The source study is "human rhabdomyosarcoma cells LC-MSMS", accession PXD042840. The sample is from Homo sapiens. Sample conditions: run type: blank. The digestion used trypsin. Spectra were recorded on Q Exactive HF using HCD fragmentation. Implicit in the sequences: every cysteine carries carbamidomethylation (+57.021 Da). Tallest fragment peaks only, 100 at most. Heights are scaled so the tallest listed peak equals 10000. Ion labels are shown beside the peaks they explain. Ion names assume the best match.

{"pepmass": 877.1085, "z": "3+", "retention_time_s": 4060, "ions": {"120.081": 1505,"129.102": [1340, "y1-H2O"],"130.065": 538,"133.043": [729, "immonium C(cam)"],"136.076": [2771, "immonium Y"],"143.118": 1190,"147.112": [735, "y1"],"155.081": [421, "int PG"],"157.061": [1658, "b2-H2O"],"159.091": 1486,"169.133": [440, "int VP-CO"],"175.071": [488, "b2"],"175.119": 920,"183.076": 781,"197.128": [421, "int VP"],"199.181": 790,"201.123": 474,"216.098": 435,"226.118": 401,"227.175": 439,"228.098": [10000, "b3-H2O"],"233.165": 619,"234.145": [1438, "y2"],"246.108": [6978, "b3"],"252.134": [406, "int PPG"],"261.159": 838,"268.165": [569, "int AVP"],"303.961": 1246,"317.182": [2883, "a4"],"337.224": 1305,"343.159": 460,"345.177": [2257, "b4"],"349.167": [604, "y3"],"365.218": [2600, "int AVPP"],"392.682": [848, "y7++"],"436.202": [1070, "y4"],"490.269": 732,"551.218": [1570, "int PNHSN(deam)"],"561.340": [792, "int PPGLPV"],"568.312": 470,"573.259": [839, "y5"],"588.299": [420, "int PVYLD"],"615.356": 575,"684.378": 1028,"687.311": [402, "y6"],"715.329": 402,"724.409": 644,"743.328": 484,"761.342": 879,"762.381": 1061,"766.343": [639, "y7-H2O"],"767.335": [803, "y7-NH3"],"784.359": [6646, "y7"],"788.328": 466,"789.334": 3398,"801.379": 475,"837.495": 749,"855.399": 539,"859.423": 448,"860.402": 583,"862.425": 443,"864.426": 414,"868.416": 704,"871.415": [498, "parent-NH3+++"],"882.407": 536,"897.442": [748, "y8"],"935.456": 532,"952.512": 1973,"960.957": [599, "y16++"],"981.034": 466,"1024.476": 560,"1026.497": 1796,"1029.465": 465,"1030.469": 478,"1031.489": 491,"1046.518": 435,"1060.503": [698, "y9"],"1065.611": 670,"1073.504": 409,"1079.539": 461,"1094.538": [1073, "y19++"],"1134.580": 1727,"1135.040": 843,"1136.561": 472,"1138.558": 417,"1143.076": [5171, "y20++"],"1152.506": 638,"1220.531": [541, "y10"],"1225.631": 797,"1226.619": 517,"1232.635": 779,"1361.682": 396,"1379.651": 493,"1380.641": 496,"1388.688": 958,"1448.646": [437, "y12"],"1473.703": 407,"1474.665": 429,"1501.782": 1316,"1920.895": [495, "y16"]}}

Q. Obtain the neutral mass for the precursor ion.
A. It comes to 2628.304 Da, via (m/z − 1.00728) × 3.

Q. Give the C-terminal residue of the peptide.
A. Lysine, i.e. K.

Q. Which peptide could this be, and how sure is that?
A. SSAVPPGLPVYLDLCYIPNHSN(deam)SK
ID confidence: 98%

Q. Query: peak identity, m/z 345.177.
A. Ion: b4. m/z: 345.177. Corresponds to the first 4 residues (SSAV), charge 1+.